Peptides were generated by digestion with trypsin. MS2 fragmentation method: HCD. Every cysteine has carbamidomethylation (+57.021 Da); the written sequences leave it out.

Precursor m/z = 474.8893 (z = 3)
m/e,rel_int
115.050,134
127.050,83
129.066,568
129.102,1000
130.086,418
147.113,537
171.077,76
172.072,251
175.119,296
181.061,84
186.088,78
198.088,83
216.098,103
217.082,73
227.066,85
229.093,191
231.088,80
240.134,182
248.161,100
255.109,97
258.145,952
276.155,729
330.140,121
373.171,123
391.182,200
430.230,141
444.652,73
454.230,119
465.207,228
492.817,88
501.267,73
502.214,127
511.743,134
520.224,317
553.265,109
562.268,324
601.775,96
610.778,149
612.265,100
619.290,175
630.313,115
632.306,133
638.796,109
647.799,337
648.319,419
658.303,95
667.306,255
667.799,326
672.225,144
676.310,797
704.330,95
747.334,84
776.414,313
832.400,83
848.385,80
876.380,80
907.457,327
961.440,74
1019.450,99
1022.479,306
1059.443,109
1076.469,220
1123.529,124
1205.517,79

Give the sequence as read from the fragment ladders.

At charge 3+, a precursor m/z of 474.8893 gives a neutral mass of 1421.646 Da.

y ions read from the C-terminal end; the starting point is water plus a proton (19.018):
y1 147.113: +128.095 = K
y2 276.155: +129.042 = E
y3 391.182: +115.027 = D
y4 520.224: +129.042 = E
y5 648.319: +128.095 = K
y6 776.414: +128.095 = K
y7 907.457: +131.043 = M
y8 1022.479: +115.022 = D
y9 1123.529: +101.050 = T
Difference between MH+ and the last y ion: 299.12 = unidentified residues

b ladder (N-terminus first), start = proton (1.007):
b(n) 129.066: +128.059 = a gap (could be Q, or A + G, in either order)
b(n) 186.088: +57.022 = G

Given the precursor mass, the b ion at 186.088 and the y ion at 1123.529 break bonds that are 114.04 apart: N

Reading, N- to C-terminus: [128.059 Da]GNTDMKKEDEK (unresolved stretches are given as masses).

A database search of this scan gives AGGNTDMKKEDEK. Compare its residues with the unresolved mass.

128.059 = AG (calculated 128.059)
The peptide's calculated mass is 1421.646 Da.

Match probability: 0.99
Assignments:
mz,ion
115.050,internal GG
129.066,b2+
129.102,y1-H2O+
130.086,y1-NH3+
147.113,y1+
172.072,internal GN
186.088,b3+
198.088,internal NT-H2O
216.098,internal NT
217.082,internal TD
229.093,internal GGN
258.145,y2-H2O+
276.155,y2+
330.140,internal GGNT
373.171,y3-H2O+
391.182,y3+
454.230,y7++
501.267,internal KKED
502.214,y4-H2O+
511.743,y8++
520.224,y4+
553.265,y9-H2O++
562.268,y9++
610.778,y10-NH3++
619.290,y10++
630.313,y5-H2O+
638.796,y11-H2O++
647.799,y11++
648.319,y5+
667.306,y12-H2O++
667.799,y12-NH3++
676.310,y12++
776.414,y6+
907.457,y7+
1022.479,y8+
1123.529,y9+